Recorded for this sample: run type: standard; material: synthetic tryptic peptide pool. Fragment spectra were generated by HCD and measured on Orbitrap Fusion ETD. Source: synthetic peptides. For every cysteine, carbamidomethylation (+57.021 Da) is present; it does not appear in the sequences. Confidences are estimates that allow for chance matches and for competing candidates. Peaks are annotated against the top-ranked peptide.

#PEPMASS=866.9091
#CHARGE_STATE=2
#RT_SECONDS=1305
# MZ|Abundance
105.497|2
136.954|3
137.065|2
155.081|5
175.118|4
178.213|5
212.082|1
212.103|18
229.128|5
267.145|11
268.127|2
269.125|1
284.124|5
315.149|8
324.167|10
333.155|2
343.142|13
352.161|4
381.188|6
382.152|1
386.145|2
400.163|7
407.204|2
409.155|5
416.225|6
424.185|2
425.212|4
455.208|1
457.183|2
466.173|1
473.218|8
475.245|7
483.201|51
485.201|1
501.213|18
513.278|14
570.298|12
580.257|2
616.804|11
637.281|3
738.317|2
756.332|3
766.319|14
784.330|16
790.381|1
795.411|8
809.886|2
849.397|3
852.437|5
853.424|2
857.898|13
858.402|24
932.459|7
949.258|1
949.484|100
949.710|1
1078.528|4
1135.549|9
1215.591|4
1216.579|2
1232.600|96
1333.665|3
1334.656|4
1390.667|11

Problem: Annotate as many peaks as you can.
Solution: b2 155.081, y1 175.118, b3 212.103, int PGE 284.124, a4 315.149, b4 343.142, b5-H2O 382.152, b5 400.163, y4 416.225, a6 473.218, y10²⁺ 475.245, b6-H2O 483.201, b6 501.213, y5 513.278, y6 570.298, b7-H2O 580.257, y13²⁺ 616.804, b8-H2O 637.281, a9 756.332, b9-H2O 766.319, b9 784.330, y8 795.411, y9 852.437, parent-H2O²⁺ 857.898, parent-H2O²⁺ isotope 858.402, y10-NH3 932.459, y10 949.484, y11 1078.528, y12 1135.549, y13 1232.600, y15 1390.667

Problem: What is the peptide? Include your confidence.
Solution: PGGMGTPGEPGPQGPPGSR
Match confidence: 99%

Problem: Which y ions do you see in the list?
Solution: y1, y4, y5, y6, y8, y9, y10, y11, y12, y13 and y15.

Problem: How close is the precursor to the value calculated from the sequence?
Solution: By calculation the m/z is 866.9072, which means an error of +2.2 ppm.

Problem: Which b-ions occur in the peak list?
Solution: b2, b3, b4, b5, b6 and b9.

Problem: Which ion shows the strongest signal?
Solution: The ion at m/z 949.484 is y10, corresponding to the last 10 residues (PGPQGPPGSR), charge 1+.